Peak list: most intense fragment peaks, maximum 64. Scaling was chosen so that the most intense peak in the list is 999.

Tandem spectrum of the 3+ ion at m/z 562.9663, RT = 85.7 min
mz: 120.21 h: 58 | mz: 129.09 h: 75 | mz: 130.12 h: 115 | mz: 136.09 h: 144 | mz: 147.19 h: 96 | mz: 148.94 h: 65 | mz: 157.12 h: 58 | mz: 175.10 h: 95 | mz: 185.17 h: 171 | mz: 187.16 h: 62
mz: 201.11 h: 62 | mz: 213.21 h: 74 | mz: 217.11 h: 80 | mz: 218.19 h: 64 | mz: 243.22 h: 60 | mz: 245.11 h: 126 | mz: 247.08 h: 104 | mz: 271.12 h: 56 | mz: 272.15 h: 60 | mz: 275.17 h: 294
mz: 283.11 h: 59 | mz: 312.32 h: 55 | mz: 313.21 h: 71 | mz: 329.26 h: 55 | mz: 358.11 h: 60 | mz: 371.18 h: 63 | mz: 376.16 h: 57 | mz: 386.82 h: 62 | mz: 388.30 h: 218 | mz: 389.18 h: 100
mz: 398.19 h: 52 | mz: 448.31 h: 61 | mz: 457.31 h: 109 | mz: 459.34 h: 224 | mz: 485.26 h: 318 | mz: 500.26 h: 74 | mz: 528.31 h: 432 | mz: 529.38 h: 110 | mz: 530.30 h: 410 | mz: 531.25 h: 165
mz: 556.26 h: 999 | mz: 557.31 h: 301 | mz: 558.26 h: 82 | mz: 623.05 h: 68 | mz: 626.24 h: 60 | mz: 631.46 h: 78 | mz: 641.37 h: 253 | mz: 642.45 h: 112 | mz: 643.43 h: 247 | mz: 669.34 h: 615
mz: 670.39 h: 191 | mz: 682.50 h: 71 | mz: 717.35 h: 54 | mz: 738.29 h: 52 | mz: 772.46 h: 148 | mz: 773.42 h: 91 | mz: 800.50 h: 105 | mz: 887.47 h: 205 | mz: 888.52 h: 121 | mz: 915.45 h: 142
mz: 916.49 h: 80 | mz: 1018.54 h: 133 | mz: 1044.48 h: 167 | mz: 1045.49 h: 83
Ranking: {"RDVNAIMDEIAAIGAK": "99%"}
Precursor error: +0.0 ppm | Matched intensity: 71% | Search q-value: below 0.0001 | Taxon: Mycolicibacterium smegmatis | Residues whose order the peaks leave open: R1-D2, G14-A15
Peak assignments: 147.19: y1, 275.17: y3, 388.30: y4, 459.34: y5, 530.30: y6, 643.43: y7, 772.46: y8, 386.82: y8++, 887.47: y9, 1018.54: y10, 272.15: b2, 371.18: b3, 485.26: b4, 243.22: b4++, 556.26: b5, 669.34: b6, 800.50: b7, 915.45: b8, 1044.48: b9, 130.12: y1-NH3, 201.11: y2-NH3, 528.31: a5, 641.37: a6 or b12-H2O++, 531.25: y6 iso1, 557.31: b5 iso1, 670.39: b6 iso1, 773.42: y8 iso1, 888.52: y9 iso1, 916.49: b8 iso1, 1045.49: b9 iso1

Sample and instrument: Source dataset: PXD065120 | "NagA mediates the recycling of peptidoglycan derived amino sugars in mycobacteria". The sample was obtained from Mycolicibacterium smegmatis. The sample: material: whole cells; medium: Middlebrook 7H9; time: mid-exponential phase (OD600 0.8); genotype: nagA deletion mutant. Proteins were digested with trypsin. MS used: Orbitrap Fusion. Low-resolution MS/MS; allow 0.5 m/z on fragment masses.